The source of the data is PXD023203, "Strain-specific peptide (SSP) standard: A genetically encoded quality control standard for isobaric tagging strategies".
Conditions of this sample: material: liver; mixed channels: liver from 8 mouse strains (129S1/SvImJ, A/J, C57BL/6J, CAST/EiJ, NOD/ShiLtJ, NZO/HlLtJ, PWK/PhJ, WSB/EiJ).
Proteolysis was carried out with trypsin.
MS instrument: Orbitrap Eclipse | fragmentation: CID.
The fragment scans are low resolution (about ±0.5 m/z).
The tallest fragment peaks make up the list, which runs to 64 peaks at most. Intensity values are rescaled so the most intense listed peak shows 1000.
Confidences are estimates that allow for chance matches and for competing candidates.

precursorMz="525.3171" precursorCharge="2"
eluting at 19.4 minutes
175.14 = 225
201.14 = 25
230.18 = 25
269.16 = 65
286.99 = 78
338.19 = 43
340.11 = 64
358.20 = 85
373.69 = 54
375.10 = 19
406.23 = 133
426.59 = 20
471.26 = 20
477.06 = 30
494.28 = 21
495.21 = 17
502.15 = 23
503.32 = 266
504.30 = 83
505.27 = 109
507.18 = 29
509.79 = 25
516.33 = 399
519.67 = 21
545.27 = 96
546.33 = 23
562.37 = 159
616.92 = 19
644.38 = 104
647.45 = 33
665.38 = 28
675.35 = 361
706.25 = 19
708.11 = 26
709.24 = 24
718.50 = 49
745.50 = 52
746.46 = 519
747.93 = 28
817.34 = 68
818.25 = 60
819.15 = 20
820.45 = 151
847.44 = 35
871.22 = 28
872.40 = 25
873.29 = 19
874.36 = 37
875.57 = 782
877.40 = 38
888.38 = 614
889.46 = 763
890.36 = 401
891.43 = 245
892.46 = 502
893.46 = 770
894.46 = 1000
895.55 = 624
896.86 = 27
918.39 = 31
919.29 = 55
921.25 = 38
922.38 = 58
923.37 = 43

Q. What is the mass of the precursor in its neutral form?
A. Mass (neutral) 1048.620 Da, computed as (m/z − 1.00728) × 2.

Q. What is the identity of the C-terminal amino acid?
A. Arginine [R].

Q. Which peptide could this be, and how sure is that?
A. [+304.2071]-TVGLAER
Certainty: good

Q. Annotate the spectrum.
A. 175.14 y1 | 375.10 y3 | 545.27 y5 | 644.38 y6 | 406.23 b1 | 505.27 b2 | 562.37 b3 | 675.35 b4 | 746.46 b5 | 875.57 b6 | 358.20 y3-NH3 | 471.26 y4-NH3 | 647.45 a4 | 718.50 a5 | 516.33 prec-H2O++ | 546.33 y5 M+1

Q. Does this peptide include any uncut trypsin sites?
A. None present.

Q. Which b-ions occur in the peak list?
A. b1, b2, b3, b4, b5 and b6.

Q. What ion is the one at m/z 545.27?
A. m/z 545.27 represents y5, namely the last 5 residues (GLAER), charge 1+.

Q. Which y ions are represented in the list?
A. y1, y3, y5 and y6.